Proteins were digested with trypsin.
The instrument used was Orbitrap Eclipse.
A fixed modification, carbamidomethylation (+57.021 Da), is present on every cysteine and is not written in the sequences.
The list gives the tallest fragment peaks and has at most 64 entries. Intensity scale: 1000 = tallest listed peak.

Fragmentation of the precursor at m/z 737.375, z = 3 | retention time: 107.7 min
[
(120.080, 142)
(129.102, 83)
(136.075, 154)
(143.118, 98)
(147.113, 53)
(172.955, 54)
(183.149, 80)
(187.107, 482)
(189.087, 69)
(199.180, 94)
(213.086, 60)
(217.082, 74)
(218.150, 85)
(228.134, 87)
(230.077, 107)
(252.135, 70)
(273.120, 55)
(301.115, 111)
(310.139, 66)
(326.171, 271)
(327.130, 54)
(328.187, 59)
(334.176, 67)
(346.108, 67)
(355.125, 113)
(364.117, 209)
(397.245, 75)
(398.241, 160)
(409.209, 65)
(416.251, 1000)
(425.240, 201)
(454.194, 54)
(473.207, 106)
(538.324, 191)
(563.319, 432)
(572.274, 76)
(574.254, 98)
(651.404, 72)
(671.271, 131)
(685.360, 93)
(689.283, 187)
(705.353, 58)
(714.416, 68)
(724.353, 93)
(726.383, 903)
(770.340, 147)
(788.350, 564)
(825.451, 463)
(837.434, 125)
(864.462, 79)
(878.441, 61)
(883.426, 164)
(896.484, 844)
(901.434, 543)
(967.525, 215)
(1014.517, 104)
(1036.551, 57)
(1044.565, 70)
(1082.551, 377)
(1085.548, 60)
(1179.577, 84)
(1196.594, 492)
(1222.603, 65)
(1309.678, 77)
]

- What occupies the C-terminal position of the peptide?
  It is lysine (K).

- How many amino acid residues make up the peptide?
  Length: 20 residues.

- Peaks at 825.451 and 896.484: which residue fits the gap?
  The gap equals 71.033 and corresponds to alanine (A), which has a residue mass of 71.037.

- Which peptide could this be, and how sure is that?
  SEM[+15.9949]PLDVLINN[+0.9840]AAVYFPTAK (0.95)

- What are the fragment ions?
  120.080 [imm(F)], 129.102 [y1-H2O], 136.075 [imm(Y)], 147.113 [y1], 189.087 [a2], 217.082 [b2], 218.150 [y2], 228.134 [internal IN], 230.077 [internal NN[+0.9840]], 301.115 [internal NN[+0.9840]A], 326.171 [internal PLD], 328.187 [internal LDV], 334.176 [internal AVY], 346.108 [b3-H2O], 364.117 [b3], 398.241 [y4-H2O], 416.251 [y4], 425.240 [internal PLDV], 473.207 [internal M[+15.9949]PLD], 538.324 [internal PLDVL], 563.319 [y5], 574.254 [b5], 651.404 [internal PLDVLI], 671.271 [b6-H2O], 689.283 [b6], 724.353 [b7-CH4SO], 726.383 [y6], 770.340 [b7-H2O], 788.350 [b7], 825.451 [y7], 837.434 [b8-CH4SO], 883.426 [b8-H2O], 896.484 [y8], 901.434 [b8], 967.525 [y9], 1014.517 [b9], 1082.551 [y10], 1179.577 [y11-NH3], 1196.594 [y11], 1309.678 [y12]

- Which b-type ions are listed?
  b2, b3, b5, b6, b7, b8 and b9.

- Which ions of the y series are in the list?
  y1, y2, y4, y5, y6, y7, y8, y9, y10, y11 and y12.